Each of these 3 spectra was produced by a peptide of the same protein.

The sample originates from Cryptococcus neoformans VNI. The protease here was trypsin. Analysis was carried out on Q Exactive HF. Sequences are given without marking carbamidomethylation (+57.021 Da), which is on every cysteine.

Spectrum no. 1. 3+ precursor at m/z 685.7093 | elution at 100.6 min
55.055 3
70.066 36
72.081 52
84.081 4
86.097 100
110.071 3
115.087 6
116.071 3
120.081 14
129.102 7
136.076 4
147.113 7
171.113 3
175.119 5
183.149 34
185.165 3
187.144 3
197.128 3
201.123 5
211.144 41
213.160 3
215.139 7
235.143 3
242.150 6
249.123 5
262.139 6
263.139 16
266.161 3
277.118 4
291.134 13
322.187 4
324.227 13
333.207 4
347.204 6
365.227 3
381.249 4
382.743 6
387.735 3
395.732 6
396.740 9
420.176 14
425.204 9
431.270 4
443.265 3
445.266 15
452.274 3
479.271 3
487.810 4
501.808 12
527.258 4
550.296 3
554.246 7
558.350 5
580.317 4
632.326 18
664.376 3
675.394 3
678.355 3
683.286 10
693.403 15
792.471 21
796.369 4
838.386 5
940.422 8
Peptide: KHNVTIVPLLGSLEEYDK (prob. 99%)
Peak assignments:
- imm P, 70.066
- imm V, 72.081
- imm K-NH3, 84.081
- imm L/I, 86.097
- imm H, 110.071
- y1-H2O, 129.102
- imm Y, 136.076
- y1, 147.113
- internal-LG, 171.113
- internal-PL-CO, 183.149
- internal-IV-CO, 185.165
- internal-TI-CO, 187.144
- internal-VP, 197.128
- internal-VT, 201.123
- internal-PL, 211.144
- internal-IV, 213.160
- internal-TI, 215.139
- y2, 262.139
- b2, 266.161
- internal-PLL, 324.227
- b6^2+, 347.204
- internal-PLLG, 381.249
- b7-H2O^2+, 387.735
- b7^2+, 396.740
- y3, 425.204
- b8^2+, 445.266
- b4, 479.271
- b9^2+, 501.808
- y9^2+, 527.258
- y4, 554.246
- b10^2+, 558.350
- b5, 580.317
- y11^2+, 632.326
- b6-H2O, 675.394
- y5, 683.286
- b6, 693.403
- b7, 792.471
- y6, 796.369
- y8, 940.422

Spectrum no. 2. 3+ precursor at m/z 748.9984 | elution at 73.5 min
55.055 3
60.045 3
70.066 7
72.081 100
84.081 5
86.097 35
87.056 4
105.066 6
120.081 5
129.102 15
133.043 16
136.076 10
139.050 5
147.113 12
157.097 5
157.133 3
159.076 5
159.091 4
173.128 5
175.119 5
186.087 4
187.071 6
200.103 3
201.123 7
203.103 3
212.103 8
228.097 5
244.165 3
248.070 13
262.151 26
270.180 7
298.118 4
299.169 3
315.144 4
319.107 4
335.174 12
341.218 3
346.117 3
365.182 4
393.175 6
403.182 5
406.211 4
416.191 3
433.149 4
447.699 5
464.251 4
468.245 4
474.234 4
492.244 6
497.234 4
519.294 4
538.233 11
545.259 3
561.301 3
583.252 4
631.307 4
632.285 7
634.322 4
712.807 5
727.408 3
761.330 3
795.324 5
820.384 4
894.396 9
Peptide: DAAADHDVVVSCANADDLAGMK (prob. 99%)
Peak assignments:
- imm S, 60.045
- imm V, 72.081
- imm K-NH3, 84.081
- imm L/I, 86.097
- imm N, 87.056
- y1-H2O, 129.102
- imm C(cam), 133.043
- y1, 147.113
- a2, 159.076
- internal-AN, 186.087
- b2, 187.071
- internal-SC, 248.070
- internal-SCA, 319.107
- y3, 335.174
- internal-CAN, 346.117
- y4, 406.211
- internal-SCAN, 433.149
- b9^2+, 447.699
- b10^2+, 497.234
- y5, 519.294
- y11^2+, 583.252
- y6, 634.322
- b8, 795.324
- y8, 820.384
- b9, 894.396

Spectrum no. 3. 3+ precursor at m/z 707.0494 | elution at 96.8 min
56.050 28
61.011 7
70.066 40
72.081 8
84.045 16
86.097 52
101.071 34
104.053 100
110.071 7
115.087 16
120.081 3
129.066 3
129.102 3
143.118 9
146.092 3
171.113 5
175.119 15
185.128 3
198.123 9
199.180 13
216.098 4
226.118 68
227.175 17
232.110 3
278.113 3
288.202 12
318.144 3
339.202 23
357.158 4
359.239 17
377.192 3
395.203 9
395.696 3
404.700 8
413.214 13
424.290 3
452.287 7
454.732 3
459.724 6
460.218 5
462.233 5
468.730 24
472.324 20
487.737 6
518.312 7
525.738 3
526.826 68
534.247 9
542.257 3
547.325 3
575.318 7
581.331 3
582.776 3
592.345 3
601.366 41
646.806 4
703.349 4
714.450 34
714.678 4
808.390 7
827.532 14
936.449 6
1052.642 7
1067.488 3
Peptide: GLSHPTSQQMPQLIEIAIR (prob. 99%)
Peak assignments:
- imm P, 70.066
- imm E-H2O, 84.045
- imm L/I, 86.097
- imm Q, 101.071
- imm M, 104.053
- imm H, 110.071
- a2, 143.118
- b2, 171.113
- y1, 175.119
- internal-IA, 185.128
- internal-PQ-CO, 198.123
- internal-LI-CO, 199.180
- internal-SQ, 216.098
- internal-PQ, 226.118
- internal-LI, 227.175
- y2, 288.202
- internal-PQL, 339.202
- internal-QMP, 357.158
- y3, 359.239
- b4-H2O, 377.192
- b4, 395.203
- b8-H2O^2+, 395.696
- b8^2+, 404.700
- internal-PQLI, 452.287
- b9-H2O^2+, 459.724
- b9-NH3^2+, 460.218
- b9^2+, 468.730
- y4, 472.324
- y9-NH3^2+, 518.312
- b10-NH3^2+, 525.738
- y9^2+, 526.826
- b10^2+, 534.247
- internal-PTSQQ, 542.257
- internal-PQLIE, 581.331
- b11^2+, 582.776
- y10^2+, 592.345
- y5, 601.366
- b12^2+, 646.806
- b13^2+, 703.349
- y6, 714.450
- b8, 808.390
- y7, 827.532
- b9, 936.449
- y9, 1052.642
- b10, 1067.488

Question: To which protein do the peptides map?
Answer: NAD dependent epimerase/dehydratase (CNAG_02673, J9VN50).

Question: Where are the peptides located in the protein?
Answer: KHNVTIVPLLGSLEEYDK (54-71), DAAADHDVVVSCANADDLAGMK (74-95), GLSHPTSQQMPQLIEIAIR (202-220).

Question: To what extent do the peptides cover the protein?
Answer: Covered residues: 59/364 (16%).